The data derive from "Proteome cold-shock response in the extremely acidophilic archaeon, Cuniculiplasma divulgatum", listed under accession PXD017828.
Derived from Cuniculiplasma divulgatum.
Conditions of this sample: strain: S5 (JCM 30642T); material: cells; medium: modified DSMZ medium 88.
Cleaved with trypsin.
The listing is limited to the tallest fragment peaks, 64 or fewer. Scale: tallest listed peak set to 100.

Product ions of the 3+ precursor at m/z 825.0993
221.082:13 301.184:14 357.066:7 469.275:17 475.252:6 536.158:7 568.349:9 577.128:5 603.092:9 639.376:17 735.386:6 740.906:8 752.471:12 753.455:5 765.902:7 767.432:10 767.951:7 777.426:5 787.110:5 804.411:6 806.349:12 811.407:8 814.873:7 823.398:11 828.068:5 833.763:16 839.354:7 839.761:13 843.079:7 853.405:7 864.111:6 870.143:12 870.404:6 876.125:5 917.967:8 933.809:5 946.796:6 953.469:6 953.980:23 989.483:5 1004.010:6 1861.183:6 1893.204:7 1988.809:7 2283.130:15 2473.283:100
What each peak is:
301.184,y3 +PGK
469.275,y5 +PA
568.349,y6 +V
639.376,y7 +A
752.471,y8 +L
475.252,b4
804.411,b7 +ITD
2473.283,p
Putative peptide: IVDFITDEGTGSIMEILAVPAPGK
Confidence: 90%
Other possibilities: none
Chemical formula: C111H181N25O36S
Error: -2.5 ppm
Explained intensity: 37%
Stretches of unproven order: I1-F4, I5-D7, E8-I16, P20-A21, P22-K24